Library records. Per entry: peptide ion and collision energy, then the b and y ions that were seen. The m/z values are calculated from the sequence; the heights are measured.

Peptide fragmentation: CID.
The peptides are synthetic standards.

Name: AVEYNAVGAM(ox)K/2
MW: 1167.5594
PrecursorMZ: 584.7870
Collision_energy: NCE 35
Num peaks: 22
171.113 64 b2
294.148 67 y2
300.155 134 b3
353.681 10 y7²⁺
365.185 105 y3
422.207 999 y4
435.213 38 y8²⁺
463.219 111 b4
499.734 539 y9²⁺
521.275 380 y5
549.268 53 y10²⁺
577.262 87 b5
592.312 171 y6
648.299 211 b6
706.355 367 y7
747.367 358 b7
804.389 60 b8
869.419 567 y8
875.426 83 b9
998.461 599 y9
1022.461 96 b10
1097.530 2 y10

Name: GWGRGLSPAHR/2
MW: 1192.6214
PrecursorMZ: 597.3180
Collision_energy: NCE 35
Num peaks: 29
175.119 180 y1
244.108 115 b2
284.154 24 y5²⁺
301.130 53 b3
312.178 61 y2
314.172 19 b6²⁺
357.688 33 b7²⁺
369.206 20 y7²⁺
383.215 30 y3
406.214 22 b8²⁺
441.733 49 b9²⁺
447.257 40 y8²⁺
457.231 230 b4
475.768 102 y9²⁺
480.268 285 y4
510.262 223 b10²⁺
514.252 79 b5
567.300 896 y5
568.807 195 y10²⁺
627.336 83 b6
680.384 90 y6
714.368 193 b7
737.405 564 y7
811.421 8 b8
882.458 376 b9
893.506 45 y8
950.528 139 y9
1019.517 999 b10
1136.607 3 y10

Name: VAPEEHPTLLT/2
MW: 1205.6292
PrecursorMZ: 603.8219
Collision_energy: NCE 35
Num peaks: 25
171.113 1 b2
233.150 11 y2
268.166 1 b3
346.234 2 y3
397.208 3 b4
405.721 1 y7²⁺
431.209 1 b8²⁺
447.281 1 y4
470.243 1 y8²⁺
487.751 19 b9²⁺
518.769 999 y9²⁺
526.251 7 b5
544.293 203 b10²⁺
544.334 203 y5
554.288 26 y10²⁺
663.310 15 b6
681.393 9 y6
760.362 1 b7
810.436 7 y7
861.410 6 b8
939.478 3 y8
974.494 32 b9
1036.531 79 y9
1087.578 22 b10
1107.568 2 y10

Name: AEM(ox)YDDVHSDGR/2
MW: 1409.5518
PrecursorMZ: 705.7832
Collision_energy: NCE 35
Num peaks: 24
201.087 8 b2
232.140 422 y2
335.667 7 y6²⁺
347.167 77 y3
348.122 119 b3
434.199 515 y4
511.186 48 b4
532.226 46 y9²⁺
532.703 7 b9²⁺
571.258 844 y5
605.743 999 y10²⁺
626.213 158 b5
670.265 474 y11²⁺
670.327 474 y6
741.240 117 b6
785.354 396 y7
840.308 231 b7
900.381 450 y8
977.367 473 b8
1063.444 566 y9
1064.399 226 b9
1179.426 644 b10
1210.479 74 y10
1236.447 3 b11

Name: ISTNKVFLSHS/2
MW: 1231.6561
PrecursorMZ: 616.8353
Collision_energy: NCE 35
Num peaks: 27
201.123 66 b2
243.109 145 y2
272.658 32 b5²⁺
302.171 58 b3
322.192 22 b6²⁺
330.141 264 y3
345.184 28 y6²⁺
409.232 56 y7²⁺
416.214 93 b4
443.225 278 y4
452.269 106 b8²⁺
466.253 123 y8²⁺
516.777 650 y9²⁺
544.309 287 b5
560.293 918 y10²⁺
564.314 999 b10²⁺
590.293 659 y5
643.377 269 b6
689.362 292 y6
790.446 217 b7
817.457 132 y7
903.530 359 b8
931.500 123 y8
990.562 426 b9
1032.547 188 y9
1119.579 64 y10
1127.621 4 b10

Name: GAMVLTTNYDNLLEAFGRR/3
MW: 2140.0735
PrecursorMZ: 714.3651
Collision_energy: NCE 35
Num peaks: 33
260.106 73 b3
268.159 1 y4²⁺
303.677 8 y5²⁺
331.220 60 y2
359.175 121 b4
368.198 5 y6²⁺
388.242 3 y3
472.259 153 b5
481.283 4 y8²⁺
535.310 1 y4
538.304 12 y9²⁺
573.307 84 b6
595.817 34 y10²⁺
606.347 1 y5
674.354 30 b7
677.349 87 y11²⁺
734.371 209 y12²⁺
735.390 42 y6
784.894 440 y13²⁺
788.397 14 b8
835.418 999 y14²⁺
848.474 1 y7
891.960 978 y15²⁺
941.495 261 y16²⁺
951.460 6 b9
961.558 1 y8
983.988 3 b18²⁺
1007.015 17 y17²⁺
1042.533 1 y18²⁺
1066.487 7 b10
1075.601 1 y9
1180.530 1 b11
1406.698 1 b13

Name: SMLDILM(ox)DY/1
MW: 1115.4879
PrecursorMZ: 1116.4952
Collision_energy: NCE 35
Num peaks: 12
332.164 14 b3
444.144 216 y3
447.191 143 b4
557.228 631 y4
560.275 330 b5
670.312 171 y5
673.359 561 b6
785.339 158 y6
820.394 630 b7
898.423 327 y7
935.421 999 b8
1029.463 6 y8

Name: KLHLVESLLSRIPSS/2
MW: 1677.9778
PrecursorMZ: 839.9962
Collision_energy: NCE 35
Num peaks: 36
242.186 6 b2
290.135 151 y3
379.245 31 b3
380.222 12 y7²⁺
403.219 48 y4
404.240 7 b7²⁺
460.782 5 b8²⁺
480.280 6 y9²⁺
492.329 57 b4
517.324 3 b9²⁺
559.320 96 y5
560.840 44 b10²⁺
591.398 98 b5
594.335 22 y11²⁺
638.890 263 b11²⁺
646.352 192 y6
695.432 999 b12²⁺
719.407 205 y13²⁺
720.440 108 b6
743.959 131 b13²⁺
759.436 163 y7
775.949 28 y14²⁺
787.475 222 b14²⁺
807.472 47 b7
872.520 56 y8
920.556 88 b8
959.552 179 y9
1033.641 131 b9
1088.595 224 y10
1120.672 62 b10
1187.663 216 y11
1276.774 89 b11
1300.747 106 y12
1389.858 364 b12
1437.806 35 y13
1550.890 8 y14

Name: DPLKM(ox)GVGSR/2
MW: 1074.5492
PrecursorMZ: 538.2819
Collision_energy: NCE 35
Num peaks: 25
175.119 2 y1
213.087 5 b2
238.135 1 y5²⁺
262.151 3 y2
301.154 1 b5²⁺
311.652 1 y6²⁺
319.172 19 y3
326.171 26 b3
375.700 39 y7²⁺
379.199 1 b7²⁺
418.241 6 y4
432.242 49 y8²⁺
451.226 2 b9²⁺
454.266 12 b4
475.262 39 y5
480.768 999 y9²⁺
601.301 5 b5
622.298 87 y6
658.323 1 b6
750.393 52 y7
757.391 7 b7
814.413 3 b8
863.477 9 y8
901.445 3 b9
960.530 1 y9

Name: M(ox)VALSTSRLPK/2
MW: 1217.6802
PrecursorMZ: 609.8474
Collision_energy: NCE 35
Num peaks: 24
244.166 306 y2
247.111 237 b2
318.148 491 b3
351.219 6 y6²⁺
357.250 66 y3
394.735 17 y7²⁺
431.232 215 b4
451.277 102 y8²⁺
486.795 292 y9²⁺
488.268 78 b9²⁺
513.351 80 y4
518.264 49 b5
536.330 60 y10²⁺
536.795 60 b10²⁺
600.383 809 y5
701.430 290 y6
706.344 10 b7
788.462 999 y7
862.445 113 b8
901.547 513 y8
972.584 577 y9
975.529 653 b9
1071.652 42 y10
1072.582 64 b10

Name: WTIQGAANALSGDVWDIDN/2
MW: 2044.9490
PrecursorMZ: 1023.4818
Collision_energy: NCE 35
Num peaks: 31
288.134 3 b2
361.172 68 y3
401.218 83 b3
476.199 388 y4
529.277 169 b4
586.298 32 b5
657.336 260 b6
662.278 926 y5
728.373 376 b7
761.346 339 y6
842.416 363 b8
876.373 124 y7
913.453 731 b9
933.395 673 y8
1026.537 213 b10
1113.569 563 b11
1133.511 999 y10
1170.590 184 b12
1204.548 421 y11
1285.617 467 b13
1318.591 549 y12
1384.686 950 b14
1389.628 351 y13
1460.665 43 y14
1517.687 216 y15
1570.765 618 b15
1645.745 148 y16
1685.792 233 b16
1758.829 1 y17
1798.876 283 b17
1913.903 15 b18

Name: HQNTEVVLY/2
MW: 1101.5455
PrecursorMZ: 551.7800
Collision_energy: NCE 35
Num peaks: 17
182.081 60 y1
241.111 1 b4²⁺
266.125 1 b2
295.165 152 y2
355.167 7 b6²⁺
380.168 2 b3
394.234 45 y3
404.701 321 b7²⁺
461.243 999 b8²⁺
481.215 4 b4
493.302 10 y4
610.258 16 b5
622.345 1 y5
709.326 98 b6
723.392 1 y6
808.395 426 b7
921.479 193 b8